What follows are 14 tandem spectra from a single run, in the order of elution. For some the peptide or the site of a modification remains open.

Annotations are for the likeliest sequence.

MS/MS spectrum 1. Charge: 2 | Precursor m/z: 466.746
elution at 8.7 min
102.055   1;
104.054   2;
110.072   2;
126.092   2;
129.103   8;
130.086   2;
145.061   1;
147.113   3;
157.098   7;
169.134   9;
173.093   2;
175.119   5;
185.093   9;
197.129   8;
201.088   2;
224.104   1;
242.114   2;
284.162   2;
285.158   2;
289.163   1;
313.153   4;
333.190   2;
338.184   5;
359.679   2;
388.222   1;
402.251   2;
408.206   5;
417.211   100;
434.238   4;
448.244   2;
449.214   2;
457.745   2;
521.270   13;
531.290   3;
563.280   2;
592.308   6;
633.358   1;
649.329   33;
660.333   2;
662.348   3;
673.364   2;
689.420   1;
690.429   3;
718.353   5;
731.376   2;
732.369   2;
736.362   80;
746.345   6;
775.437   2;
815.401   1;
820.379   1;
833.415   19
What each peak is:
y1: 175.119
y3: 333.190
y4: 434.238
y5: 521.270
y6: 592.308
y7: 649.329
y8: 736.362
y9: 833.415
y9 2+: 417.211
b2: 197.129
b3: 284.162
y8-H2O: 718.353
y8-H2O 2+: 359.679
y9-H2O: 815.401
y9-H2O 2+: 408.206
a2: 169.134
parent-H2O 2+: 457.745
int. SG: 145.061
int. PS-CO: 157.098
int. PS: 185.093
int. PSG-H2O: 224.104
int. PSG: 242.114
int. PSGA: 313.153
Possible peptides:
- VPSGASTGTR (99%)

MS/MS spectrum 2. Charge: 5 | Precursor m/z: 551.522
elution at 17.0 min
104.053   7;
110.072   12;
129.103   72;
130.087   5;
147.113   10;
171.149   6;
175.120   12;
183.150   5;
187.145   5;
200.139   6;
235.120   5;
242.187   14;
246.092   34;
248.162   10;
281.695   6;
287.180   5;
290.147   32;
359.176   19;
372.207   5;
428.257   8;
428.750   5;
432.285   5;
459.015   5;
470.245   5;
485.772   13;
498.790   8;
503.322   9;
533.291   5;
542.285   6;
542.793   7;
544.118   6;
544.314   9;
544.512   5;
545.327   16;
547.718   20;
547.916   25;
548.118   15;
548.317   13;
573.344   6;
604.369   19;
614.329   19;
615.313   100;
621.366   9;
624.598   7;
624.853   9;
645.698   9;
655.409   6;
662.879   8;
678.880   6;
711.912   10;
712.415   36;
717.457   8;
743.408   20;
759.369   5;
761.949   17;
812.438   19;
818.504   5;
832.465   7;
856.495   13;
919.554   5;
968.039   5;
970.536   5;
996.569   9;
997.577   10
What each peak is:
y1: 147.113
y2: 248.162
y4: 432.285
y5: 503.322
y6: 604.369
y7: 717.457
y8: 818.504
y9: 919.554
y12 2+: 621.366
y13 2+: 678.880
y16 2+: 832.465
y19 2+: 968.039
y19 3+: 645.698
b2 2+: 129.103
b11 2+: 573.344
b12 3+: 428.257
y1-NH3: 130.087
b5-NH3 2+: 287.180
parent-NH3 5+: 547.718
imm(H): 110.072
parent-NH3 5+ 13C: 547.916
parent-NH3 5+ 13C2: 548.118
parent-NH3 5+ 13C3: 548.317
Possible peptides:
- KKPHVNIGTIGHIDHGKTTLTAAITK at M+2 (70%)
- KKPHVN(deam)IGTIGHIDHGKTTLTAAITK at M+1 (30%)
Deamidation and a 13C precursor both add about 1 Da.

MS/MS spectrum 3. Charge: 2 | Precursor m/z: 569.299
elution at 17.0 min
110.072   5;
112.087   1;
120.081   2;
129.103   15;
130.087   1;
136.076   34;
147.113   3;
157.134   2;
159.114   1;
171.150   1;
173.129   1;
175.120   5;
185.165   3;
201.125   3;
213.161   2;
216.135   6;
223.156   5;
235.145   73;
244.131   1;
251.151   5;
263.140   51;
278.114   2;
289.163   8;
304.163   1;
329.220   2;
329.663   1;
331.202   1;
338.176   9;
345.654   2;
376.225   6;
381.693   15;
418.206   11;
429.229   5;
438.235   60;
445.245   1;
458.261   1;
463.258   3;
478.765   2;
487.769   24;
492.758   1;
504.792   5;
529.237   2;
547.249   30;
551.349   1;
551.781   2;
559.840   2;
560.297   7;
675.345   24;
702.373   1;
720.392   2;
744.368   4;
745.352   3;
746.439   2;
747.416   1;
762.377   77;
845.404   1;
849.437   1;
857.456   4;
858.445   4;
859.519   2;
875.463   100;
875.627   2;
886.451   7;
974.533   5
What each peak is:
y1: 175.120
y3: 289.163
y4: 418.206
y5: 547.249
y6: 675.345
y6 2+: 338.176
y7: 762.377
y7 2+: 381.693
y8: 875.463
y8 2+: 438.235
y9: 974.533
y9 2+: 487.769
b2: 263.140
b3: 376.225
b4: 463.258
b6: 720.392
b7: 849.437
y5-H2O: 529.237
y6-NH3 2+: 329.663
y7-H2O: 744.368
y7-NH3: 745.352
y8-H2O: 857.456
y8-H2O 2+: 429.229
y9-H2O 2+: 478.765
b4-H2O: 445.245
a2: 235.145
parent-H2O 2+: 560.297
int. LS-CO: 173.129
int. VL-CO: 185.165
int. LS: 201.125
int. VL: 213.161
int. SK: 216.135
int. LSK: 329.220
int. LSKE: 458.261
imm(R-NH3): 112.087
imm(Y): 136.076
Possible peptides:
- YVLSKEEGGR (99%)

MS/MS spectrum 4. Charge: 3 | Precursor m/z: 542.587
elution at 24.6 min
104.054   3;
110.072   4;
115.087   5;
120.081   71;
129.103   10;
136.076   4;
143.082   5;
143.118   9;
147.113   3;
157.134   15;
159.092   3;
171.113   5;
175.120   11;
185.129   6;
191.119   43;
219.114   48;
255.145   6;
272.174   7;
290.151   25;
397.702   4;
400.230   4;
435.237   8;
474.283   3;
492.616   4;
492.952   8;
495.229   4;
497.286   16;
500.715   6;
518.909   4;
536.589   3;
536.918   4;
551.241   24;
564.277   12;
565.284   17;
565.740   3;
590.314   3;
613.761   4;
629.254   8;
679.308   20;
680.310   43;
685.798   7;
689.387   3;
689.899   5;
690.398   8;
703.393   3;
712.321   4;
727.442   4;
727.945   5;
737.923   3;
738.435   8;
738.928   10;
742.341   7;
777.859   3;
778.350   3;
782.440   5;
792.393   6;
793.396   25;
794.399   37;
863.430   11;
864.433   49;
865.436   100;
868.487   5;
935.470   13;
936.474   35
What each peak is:
y1: 175.120
y4: 400.230
y5: 497.286
y11 2+: 629.254
y12 2+: 685.798
y13 2+: 742.341
y13 3+: 495.229
y14 2+: 777.859
y14 3+: 518.909
b2: 143.082
a2: 115.087
parent-H2O 3+: 536.589
imm(M): 104.054
imm(Y): 136.076
Possible peptides:
- AALIYGQMNEPPGAR with a calcium ion in place of two protons (+37.947 Da); the site is not settled (40%)

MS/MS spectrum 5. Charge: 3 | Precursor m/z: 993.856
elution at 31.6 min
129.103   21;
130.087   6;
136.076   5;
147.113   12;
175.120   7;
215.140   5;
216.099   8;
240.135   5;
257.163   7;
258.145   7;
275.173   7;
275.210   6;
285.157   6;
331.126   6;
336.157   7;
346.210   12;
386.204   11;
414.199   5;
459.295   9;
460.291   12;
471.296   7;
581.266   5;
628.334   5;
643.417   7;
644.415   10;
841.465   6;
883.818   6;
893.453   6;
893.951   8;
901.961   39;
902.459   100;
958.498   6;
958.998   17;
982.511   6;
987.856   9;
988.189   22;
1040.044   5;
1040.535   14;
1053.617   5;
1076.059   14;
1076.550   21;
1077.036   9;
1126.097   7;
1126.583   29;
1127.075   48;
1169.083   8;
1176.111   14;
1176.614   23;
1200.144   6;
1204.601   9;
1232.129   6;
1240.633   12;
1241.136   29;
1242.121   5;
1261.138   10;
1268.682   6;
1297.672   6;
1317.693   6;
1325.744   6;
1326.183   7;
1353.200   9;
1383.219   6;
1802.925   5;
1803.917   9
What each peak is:
y1: 175.120
y7: 841.465
y16: 1803.917
y16 2+: 902.459
y17 2+: 958.998
y18 2+: 1040.535
y19 2+: 1076.059
y20 2+: 1126.583
y21 2+: 1176.111
y22 2+: 1240.633
b2: 215.140
b4: 386.204
b6: 628.334
y16-H2O 2+: 893.453
y16-NH3 2+: 893.951
y22-NH3 2+: 1232.129
parent-NH3 3+: 987.856
int. NGL: 285.157
int. TAY: 336.157
int. NGLE: 414.199
imm(Y): 136.076
parent-NH3 3+ 13C: 988.189
y21 2+ 13C: 1176.614
y22 2+ 13C: 1241.136
Possible peptides:
- LTNGLEVTAYIPGEGHN(deam)LQEHSVVMIR at M+1 (70%)
- LTNGLEVTAYIPGEGHNLQ(deam)EHSVVMIR at M+1 (20%)

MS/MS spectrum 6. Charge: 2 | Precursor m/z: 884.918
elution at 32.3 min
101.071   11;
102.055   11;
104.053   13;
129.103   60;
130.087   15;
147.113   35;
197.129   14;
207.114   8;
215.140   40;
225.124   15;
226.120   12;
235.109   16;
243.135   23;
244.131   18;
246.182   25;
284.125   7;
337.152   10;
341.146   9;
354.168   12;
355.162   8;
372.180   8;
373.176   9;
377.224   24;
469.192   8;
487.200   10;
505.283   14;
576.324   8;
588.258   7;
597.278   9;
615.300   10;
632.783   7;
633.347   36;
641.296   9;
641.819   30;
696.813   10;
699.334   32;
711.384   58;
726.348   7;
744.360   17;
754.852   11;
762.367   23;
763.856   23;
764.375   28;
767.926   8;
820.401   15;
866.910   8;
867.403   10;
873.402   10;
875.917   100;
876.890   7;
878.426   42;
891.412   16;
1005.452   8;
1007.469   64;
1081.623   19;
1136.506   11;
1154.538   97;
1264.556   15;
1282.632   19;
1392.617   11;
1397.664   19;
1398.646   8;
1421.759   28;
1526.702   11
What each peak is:
y1: 147.113
y2: 246.182
y3: 377.224
y4: 505.283
y5: 576.324
y6: 633.347
y7: 764.375
y8: 878.426
y9: 1007.469
y10: 1154.538
y11: 1282.632
y11 2+: 641.819
y12: 1397.664
y12 2+: 699.334
y13: 1526.702
y13 2+: 763.856
y14 2+: 820.401
b2: 243.135
b3: 372.180
b4: 487.200
b5: 615.300
b6: 762.367
b7: 891.412
b8: 1005.452
b9: 1136.506
b11: 1264.556
b11 2+: 632.783
b12: 1392.617
b12 2+: 696.813
y1-H2O: 129.103
y1-NH3: 130.087
y13-H2O 2+: 754.852
b2-H2O: 225.124
b3-H2O: 354.168
b4-H2O: 469.192
b6-H2O: 744.360
b7-H2O: 873.402
b10-H2O 2+: 588.258
a1: 102.055
a2: 215.140
parent-H2O 2+: 875.917
int. DK: 244.131
int. EDK-H2O: 355.162
int. EDK: 373.176
imm(Q): 101.071
imm(M): 104.053
Possible peptides:
- ELEDKFENMGAQMVK (99%)

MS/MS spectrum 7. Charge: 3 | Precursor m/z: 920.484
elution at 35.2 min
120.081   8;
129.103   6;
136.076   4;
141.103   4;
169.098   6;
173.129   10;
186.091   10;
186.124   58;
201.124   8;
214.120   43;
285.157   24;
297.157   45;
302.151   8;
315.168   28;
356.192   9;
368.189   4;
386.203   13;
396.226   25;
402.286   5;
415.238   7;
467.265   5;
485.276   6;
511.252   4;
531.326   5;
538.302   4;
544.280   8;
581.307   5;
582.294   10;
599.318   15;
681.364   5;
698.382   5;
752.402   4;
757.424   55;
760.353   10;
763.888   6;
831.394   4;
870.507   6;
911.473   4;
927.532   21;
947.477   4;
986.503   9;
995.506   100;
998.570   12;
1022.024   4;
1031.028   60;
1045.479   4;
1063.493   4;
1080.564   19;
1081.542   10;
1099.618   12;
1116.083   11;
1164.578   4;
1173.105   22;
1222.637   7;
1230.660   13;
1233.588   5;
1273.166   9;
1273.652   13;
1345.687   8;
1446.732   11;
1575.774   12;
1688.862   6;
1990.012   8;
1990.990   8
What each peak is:
y3: 402.286
y4: 531.326
y6: 757.424
y7: 870.507
y8: 927.532
y9: 998.570
y10: 1099.618
y11: 1230.660
y12: 1345.687
y13: 1446.732
y14: 1575.774
y15: 1688.862
y18: 1990.012
y18 2+: 995.506
y19 2+: 1031.028
y20 2+: 1080.564
y21 2+: 1116.083
y22 2+: 1173.105
y23 2+: 1222.637
y24 2+: 1273.166
b2: 214.120
b3: 315.168
b6: 599.318
b7: 698.382
y1-H2O: 129.103
y18-H2O 2+: 986.503
y19-H2O 2+: 1022.024
y22-NH3 2+: 1164.578
b3-H2O: 297.157
b4-H2O: 396.226
b5-NH3: 511.252
b6-H2O: 581.307
b6-NH3: 582.294
b7-NH3: 681.364
b8-NH3: 752.402
a2: 186.124
int. AP-CO: 141.103
int. AP: 169.098
int. VT-CO: 173.129
int. VT: 201.124
int. VNA: 285.157
int. PGF: 302.151
int. NAVA: 356.192
int. TVNA: 386.203
int. PGFI: 415.238
int. PGFIE: 544.280
imm(F): 120.081
Possible peptides:
- NVTVNAVAPGFIETDMTAGLPEEVRK at M+1 (99%)

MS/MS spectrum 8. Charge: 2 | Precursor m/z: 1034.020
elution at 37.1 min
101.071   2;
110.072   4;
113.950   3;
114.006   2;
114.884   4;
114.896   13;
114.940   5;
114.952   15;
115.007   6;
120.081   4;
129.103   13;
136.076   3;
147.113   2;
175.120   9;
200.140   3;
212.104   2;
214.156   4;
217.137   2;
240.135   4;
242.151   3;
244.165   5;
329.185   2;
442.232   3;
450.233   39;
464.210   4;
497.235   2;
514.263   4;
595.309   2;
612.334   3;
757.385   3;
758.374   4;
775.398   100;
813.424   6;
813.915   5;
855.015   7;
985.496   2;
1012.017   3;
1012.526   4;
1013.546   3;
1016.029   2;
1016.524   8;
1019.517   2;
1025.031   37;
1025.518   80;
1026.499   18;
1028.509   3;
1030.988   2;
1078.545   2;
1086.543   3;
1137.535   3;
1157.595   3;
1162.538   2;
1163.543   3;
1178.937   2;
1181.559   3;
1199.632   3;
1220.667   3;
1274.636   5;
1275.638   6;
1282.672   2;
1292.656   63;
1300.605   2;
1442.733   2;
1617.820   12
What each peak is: no assignments
Possible peptides: unidentified

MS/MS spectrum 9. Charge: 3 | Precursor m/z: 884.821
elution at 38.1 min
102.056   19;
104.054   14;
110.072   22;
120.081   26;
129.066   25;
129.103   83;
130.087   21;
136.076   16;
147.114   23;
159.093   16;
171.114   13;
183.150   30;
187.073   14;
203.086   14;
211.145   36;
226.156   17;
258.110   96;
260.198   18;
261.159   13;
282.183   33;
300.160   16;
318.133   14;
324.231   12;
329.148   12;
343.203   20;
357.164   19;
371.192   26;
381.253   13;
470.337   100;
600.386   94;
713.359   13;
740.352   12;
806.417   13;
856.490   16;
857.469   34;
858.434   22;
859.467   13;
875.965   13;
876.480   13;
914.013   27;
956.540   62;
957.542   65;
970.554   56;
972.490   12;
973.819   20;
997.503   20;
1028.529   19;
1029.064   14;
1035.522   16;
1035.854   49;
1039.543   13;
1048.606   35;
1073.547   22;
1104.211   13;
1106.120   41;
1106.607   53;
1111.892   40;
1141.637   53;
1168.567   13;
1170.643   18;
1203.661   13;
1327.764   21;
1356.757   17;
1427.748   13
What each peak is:
y1: 147.114
y2: 260.198
y4: 470.337
y12: 1327.764
y16 2+: 857.469
y17 2+: 914.013
y18 2+: 970.554
y20 2+: 1048.606
y21 2+: 1106.120
y22 2+: 1141.637
b2: 129.066
b3: 258.110
b4: 371.192
b8: 713.359
y1-H2O: 129.103
y1-NH3: 130.087
b12-H2O: 1106.607
a4: 343.203
int. GEI: 300.160
int. PLI: 324.231
int. AVPL: 381.253
imm(E): 102.056
imm(F): 120.081
Possible peptides:
- AGEIADGVLINASNPKDFEAAVPLIK (90%)

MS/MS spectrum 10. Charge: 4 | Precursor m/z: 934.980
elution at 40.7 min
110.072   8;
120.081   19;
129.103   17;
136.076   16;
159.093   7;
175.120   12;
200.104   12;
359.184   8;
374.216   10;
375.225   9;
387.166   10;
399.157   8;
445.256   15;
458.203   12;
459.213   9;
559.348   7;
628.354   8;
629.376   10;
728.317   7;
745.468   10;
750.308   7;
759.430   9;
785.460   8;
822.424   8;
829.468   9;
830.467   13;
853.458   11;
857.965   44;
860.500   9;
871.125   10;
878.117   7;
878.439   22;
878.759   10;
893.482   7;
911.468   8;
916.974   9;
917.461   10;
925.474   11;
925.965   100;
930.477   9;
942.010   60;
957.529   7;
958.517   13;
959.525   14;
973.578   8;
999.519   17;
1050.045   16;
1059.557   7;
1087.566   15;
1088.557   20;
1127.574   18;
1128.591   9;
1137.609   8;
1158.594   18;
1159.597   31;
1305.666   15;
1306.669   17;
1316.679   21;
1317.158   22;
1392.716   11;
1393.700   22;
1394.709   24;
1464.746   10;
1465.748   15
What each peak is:
y1: 175.120
y7: 745.468
y8: 860.500
y9: 973.578
y16 2+: 857.965
y17 2+: 893.482
y18 2+: 942.010
y18 3+: 628.354
y19 2+: 999.519
y20 2+: 1050.045
y25 2+: 1316.679
y25 3+: 878.117
b11-H2O: 1087.566
b11-NH3: 1088.557
parent-H2O 4+: 930.477
imm(H): 110.072
imm(F): 120.081
imm(Y): 136.076
Possible peptides:
- GSITSVQAVYVPADDLTDPAPATTFSHLDGTLVLSR + a sodium ion in place of a proton (+21.982 Da) (site open) (40%)

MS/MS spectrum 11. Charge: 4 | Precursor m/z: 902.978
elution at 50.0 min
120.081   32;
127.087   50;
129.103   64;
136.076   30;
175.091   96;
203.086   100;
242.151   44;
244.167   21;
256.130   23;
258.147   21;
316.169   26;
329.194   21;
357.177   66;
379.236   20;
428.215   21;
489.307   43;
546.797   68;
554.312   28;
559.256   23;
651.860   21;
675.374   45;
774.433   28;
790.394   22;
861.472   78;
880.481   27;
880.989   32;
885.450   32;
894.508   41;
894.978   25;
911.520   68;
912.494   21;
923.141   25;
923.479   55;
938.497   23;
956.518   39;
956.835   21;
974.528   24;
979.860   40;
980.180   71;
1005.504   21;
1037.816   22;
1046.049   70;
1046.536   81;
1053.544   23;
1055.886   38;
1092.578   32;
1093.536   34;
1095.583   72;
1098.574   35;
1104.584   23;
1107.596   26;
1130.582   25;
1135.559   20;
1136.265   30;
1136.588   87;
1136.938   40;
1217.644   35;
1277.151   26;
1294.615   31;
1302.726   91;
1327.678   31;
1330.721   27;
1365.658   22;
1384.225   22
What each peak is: no assignments
Possible peptides: unknown

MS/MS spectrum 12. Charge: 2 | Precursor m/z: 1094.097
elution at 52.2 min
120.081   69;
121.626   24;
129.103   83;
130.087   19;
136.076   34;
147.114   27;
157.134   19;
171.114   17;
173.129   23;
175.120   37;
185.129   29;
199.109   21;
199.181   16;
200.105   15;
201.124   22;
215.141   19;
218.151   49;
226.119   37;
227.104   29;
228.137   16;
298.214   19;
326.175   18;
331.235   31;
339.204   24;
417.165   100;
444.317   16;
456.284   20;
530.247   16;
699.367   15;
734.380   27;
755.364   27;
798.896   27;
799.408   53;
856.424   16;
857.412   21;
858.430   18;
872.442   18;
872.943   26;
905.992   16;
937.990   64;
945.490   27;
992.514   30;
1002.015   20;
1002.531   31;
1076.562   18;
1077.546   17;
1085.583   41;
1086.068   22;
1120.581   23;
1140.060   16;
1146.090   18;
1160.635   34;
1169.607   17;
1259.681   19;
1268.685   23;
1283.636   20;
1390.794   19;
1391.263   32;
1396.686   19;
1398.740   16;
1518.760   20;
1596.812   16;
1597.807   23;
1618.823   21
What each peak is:
y1: 147.114
y2: 218.151
y3: 331.235
y4: 444.317
y15: 1618.823
y18 2+: 945.490
y19 2+: 1002.015
b2: 185.129
b3: 298.214
b5: 456.284
b10: 992.514
b12: 1120.581
b13: 1283.636
b14: 1396.686
b16: 1596.812
y1-H2O: 129.103
y1-NH3: 130.087
y2-NH3: 201.124
a2: 157.134
parent-NH3 2+: 1085.583
imm(F): 120.081
imm(Y): 136.076
b16 13C: 1597.807
Possible peptides:
- ALITGITGQDGAYLAEFLLAK + a sodium ion in place of a proton (+21.982 Da) (site open) (90%)

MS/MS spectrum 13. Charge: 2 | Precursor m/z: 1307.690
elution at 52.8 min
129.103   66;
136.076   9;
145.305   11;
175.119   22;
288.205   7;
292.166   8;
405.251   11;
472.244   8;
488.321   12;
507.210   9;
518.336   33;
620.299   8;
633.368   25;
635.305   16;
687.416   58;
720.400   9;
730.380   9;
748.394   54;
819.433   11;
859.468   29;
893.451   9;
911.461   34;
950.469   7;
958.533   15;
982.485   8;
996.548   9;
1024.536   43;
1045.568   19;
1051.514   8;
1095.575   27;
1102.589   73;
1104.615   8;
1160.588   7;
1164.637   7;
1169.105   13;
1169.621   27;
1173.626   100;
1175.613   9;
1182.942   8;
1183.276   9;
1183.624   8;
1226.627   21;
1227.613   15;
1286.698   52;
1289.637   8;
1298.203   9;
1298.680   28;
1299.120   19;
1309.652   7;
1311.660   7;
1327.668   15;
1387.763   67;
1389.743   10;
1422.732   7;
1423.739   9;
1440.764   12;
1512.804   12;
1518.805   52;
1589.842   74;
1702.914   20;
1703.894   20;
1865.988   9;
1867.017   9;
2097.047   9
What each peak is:
y1: 175.119
y2: 288.205
y4: 488.321
y6: 687.416
y8: 859.468
y9: 958.533
y10: 1045.568
y11: 1102.589
y12: 1173.626
y13: 1286.698
y14: 1387.763
y15: 1518.805
y16: 1589.842
y17: 1702.914
y18: 1865.988
y22 2+: 1169.105
b3: 405.251
b4: 518.336
b5: 633.368
b6: 748.394
b7: 911.461
b8: 1024.536
b9: 1095.575
b10: 1226.627
b11: 1327.668
b12: 1440.764
y19-NH3 2+: 982.485
y22-NH3 2+: 1160.588
b6-H2O: 730.380
b7-H2O: 893.451
b11-H2O: 1309.652
b12-H2O: 1422.732
b12-NH3: 1423.739
a6: 720.400
a8: 996.548
parent-NH3 2+: 1298.680
int. YK: 292.166
int. KIDD: 472.244
int. IDDY: 507.210
imm(Y): 136.076
Possible peptides:
- LYKIDDYIAMTIAGSVGDAQSLIR at M+1 (99%)

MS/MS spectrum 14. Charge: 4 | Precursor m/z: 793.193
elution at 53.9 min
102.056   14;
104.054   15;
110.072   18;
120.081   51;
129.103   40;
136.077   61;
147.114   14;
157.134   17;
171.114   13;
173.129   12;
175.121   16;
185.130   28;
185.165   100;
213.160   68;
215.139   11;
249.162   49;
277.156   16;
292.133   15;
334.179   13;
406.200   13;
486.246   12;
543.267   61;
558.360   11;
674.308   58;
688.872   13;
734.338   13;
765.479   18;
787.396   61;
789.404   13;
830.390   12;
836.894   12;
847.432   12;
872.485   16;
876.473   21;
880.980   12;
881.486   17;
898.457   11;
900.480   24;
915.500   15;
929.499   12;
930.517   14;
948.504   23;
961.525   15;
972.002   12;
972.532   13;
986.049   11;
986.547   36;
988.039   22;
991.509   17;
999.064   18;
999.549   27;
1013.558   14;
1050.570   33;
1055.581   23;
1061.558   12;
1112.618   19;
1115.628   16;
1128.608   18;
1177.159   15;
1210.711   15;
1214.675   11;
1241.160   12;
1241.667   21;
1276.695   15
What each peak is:
y1: 175.121
y4: 486.246
y5: 543.267
y6: 674.308
y7: 787.396
y8: 900.480
y9: 1013.558
y18 2+: 999.064
y19 2+: 1055.581
y22 2+: 1241.160
y23 2+: 1276.695
y25 3+: 929.499
y26 3+: 948.504
b2: 213.160
y16-NH3 2+: 898.457
a2: 185.165
int. LA-CO: 157.134
int. IG: 171.114
int. LA: 185.130
int. GYA: 292.133
int. IGY: 334.179
imm(E): 102.056
imm(M): 104.054
imm(H): 110.072
imm(Y): 136.077
y22 2+ 13C: 1241.667
Possible peptides:
- IVIGYAAEEILALAEKEKVDLIIMGTH(ox)GR at M+1 (98%)

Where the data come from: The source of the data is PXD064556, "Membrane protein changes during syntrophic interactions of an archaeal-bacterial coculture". Organisms in this study: Nitratidesulfovibrio vulgaris str. Hildenborough and Methanococcus maripaludis S2. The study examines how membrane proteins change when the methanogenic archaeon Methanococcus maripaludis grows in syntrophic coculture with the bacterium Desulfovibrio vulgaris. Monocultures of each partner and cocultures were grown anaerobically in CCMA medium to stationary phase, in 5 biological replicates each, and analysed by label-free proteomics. Stationary-phase cells pelleted, washed, sonicated in Tris; 100 µg protein reduced, alkylated and trypsin-digested by protein aggregation capture; peptides analysed by EASY nanoLC1000 with Orbitrap Exploris 480 MS/MS, label-free. The sample: material: whole cells; medium: CCMA medium, anaerobic, 37 °C; time: stationary phase. Digestion protease: trypsin. Setup: Orbitrap Exploris 480, HCD.